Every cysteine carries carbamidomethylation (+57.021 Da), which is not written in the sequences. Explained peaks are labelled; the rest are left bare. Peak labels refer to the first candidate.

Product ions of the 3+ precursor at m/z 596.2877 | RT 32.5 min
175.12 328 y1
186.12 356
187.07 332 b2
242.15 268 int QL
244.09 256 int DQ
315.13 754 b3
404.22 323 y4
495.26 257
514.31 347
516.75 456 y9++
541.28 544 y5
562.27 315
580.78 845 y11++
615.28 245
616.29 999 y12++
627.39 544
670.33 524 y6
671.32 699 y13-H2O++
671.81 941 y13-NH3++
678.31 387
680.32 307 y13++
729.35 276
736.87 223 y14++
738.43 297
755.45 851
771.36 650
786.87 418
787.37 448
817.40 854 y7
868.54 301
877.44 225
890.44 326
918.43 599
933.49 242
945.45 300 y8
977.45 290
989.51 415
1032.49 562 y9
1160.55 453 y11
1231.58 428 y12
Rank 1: ADQLQAGASQFEHSAAR - 99%
Calculated mass: 1785.8394 Da
Error: +1.0 ppm
Explained intensity: 57%
Backbone bonds with an ion: 12 of 16
Neutral mass: 1785.841 Da

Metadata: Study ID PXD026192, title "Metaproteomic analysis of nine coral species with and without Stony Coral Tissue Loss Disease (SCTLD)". The sample: organism: Meandrina meandrites; material: coral nubbin (tissue with skeleton). Protein digestion was performed with trypsin. MS/MS acquired on Orbitrap Fusion Lumos.